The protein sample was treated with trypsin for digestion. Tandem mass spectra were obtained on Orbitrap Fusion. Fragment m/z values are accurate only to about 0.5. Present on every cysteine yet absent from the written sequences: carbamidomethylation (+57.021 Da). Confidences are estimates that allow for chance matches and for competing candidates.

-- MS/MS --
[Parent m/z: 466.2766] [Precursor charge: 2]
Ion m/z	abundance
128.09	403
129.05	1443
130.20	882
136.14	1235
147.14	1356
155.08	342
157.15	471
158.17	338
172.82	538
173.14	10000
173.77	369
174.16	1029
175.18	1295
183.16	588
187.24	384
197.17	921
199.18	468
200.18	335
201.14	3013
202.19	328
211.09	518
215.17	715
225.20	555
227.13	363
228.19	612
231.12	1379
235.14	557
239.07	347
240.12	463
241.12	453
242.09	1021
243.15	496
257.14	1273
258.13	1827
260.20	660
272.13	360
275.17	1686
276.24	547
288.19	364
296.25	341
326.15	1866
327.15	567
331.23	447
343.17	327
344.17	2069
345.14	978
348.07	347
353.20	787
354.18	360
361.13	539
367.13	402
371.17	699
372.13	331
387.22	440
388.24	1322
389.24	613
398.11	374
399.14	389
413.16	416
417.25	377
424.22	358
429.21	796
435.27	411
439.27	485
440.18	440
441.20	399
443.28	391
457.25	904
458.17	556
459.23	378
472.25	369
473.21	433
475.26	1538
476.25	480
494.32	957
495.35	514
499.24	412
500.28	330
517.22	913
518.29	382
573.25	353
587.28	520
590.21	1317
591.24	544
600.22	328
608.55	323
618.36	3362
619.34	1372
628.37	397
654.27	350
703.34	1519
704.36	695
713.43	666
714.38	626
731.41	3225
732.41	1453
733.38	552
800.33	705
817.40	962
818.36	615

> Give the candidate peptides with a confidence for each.
SLLTEIQK
Chance of being right: 0.85
Not ruled out: n/a

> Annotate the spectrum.
147.14 [y1], 173.14 [a2], 183.16 [b2-H2O], 201.14 [b2], 257.14 [y2-H2O], 258.13 [y2-NH3], 275.17 [y2], 296.25 [b3-H2O], 388.24 [y3], 457.25 [precursor-H2O 2+], 517.22 [y4], 518.29 [y4 isotope], 618.36 [y5], 619.34 [y5 isotope], 713.43 [y6-H2O], 731.41 [y6], 732.41 [y6 isotope]